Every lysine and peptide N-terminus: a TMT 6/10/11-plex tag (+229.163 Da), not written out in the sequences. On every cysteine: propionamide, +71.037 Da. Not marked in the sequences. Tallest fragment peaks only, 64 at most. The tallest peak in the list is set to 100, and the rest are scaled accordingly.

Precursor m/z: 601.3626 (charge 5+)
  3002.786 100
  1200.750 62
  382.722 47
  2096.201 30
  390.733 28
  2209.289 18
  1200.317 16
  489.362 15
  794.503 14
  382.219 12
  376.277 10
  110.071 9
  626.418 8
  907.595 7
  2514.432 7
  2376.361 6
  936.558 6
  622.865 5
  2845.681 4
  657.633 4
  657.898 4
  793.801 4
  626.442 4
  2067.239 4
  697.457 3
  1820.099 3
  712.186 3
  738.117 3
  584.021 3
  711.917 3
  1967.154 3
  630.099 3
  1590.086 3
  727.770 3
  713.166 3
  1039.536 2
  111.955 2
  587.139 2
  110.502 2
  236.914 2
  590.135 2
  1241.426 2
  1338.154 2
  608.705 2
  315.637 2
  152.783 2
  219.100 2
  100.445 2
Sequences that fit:
#1 FSKN(deam)GKDLGLAFEIPAHIK 0.95
Modified residues: deamidation on N4
Elemental formula: C129[13C]16H232N28[15N]4O35
Precursor mass error: -0.3 ppm
Matched intensity: 49%
Bond coverage: 9 of 18
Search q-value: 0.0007
Protein match: ATP-dependent RNA helicase DDX1 (Ddx1, Q91VR5)
Residues: 205-223
Residues the ladder does not order: F1-N4, G5-A11
Interpreted peaks: 3002.786 = precursor | 2096.201 = b13 | 2209.289 = b14 | 489.362 = y2 | 794.503 = y5 | 376.277 = y1 | 110.071 = immonium H | 626.418 = y3 | 907.595 = y6 | 2514.432 = b17 | 936.558 = b4 | 2067.239 = y15 | 697.457 = y4 | 1820.099 = b11 | 1967.154 = b12

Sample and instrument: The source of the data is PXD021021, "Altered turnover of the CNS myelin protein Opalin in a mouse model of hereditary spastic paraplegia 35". Sample from Mus musculus. The sample: material: brain myelin; mixed conditions: wild type and FA2H knockout at 6, 13 and 17 months. The enzyme used for digestion was trypsin. Mass spectrometer used: LTQ Orbitrap Velos. The software merged each recognised isotope cluster into one peak at charge 1.